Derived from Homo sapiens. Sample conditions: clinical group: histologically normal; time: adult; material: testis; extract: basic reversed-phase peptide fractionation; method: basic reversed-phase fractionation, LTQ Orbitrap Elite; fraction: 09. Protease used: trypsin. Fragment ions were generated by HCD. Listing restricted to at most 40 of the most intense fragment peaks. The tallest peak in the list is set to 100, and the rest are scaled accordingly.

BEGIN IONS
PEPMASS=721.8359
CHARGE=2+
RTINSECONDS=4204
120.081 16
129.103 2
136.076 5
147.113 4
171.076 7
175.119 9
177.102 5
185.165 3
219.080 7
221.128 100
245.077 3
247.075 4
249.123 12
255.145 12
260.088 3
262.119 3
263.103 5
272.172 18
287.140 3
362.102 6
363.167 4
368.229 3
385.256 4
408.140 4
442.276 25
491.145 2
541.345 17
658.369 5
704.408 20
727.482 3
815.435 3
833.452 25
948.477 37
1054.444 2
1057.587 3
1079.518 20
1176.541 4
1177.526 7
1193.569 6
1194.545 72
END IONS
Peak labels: y1 = 175.12; y2 = 272.17; y3 = 385.26; y4 = 442.28; y5 = 541.35; y6 = 704.41; y7 = 833.45; y8 = 948.48; y9 = 1079.52; y10 = 1194.55; b2 = 249.12; y2-NH3 = 255.15; y3-NH3 = 368.23; y7-H2O = 815.44; y10-H2O = 1176.54; y10-NH3 = 1177.53; a2 = 221.13; int N[Deamidated]M-CO = 219.08; int DE = 245.08; int N[Deamidated]M = 247.08; int FN[Deamidated] = 263.10; int N[Deamidated]MD = 362.10; int DEY = 408.14; int N[Deamidated]MDE = 491.15; immonium F = 120.08; immonium Y = 136.08
Top candidate: TFN[Deamidated]MDEYVGLPR (very strong)
PTMs: deamidation on N3 | Monoisotopic mass: 1441.6548 Da | Intensity explained: 89% | Bonds covered: 10 of 11 | Residues the ladder does not order: T1-F2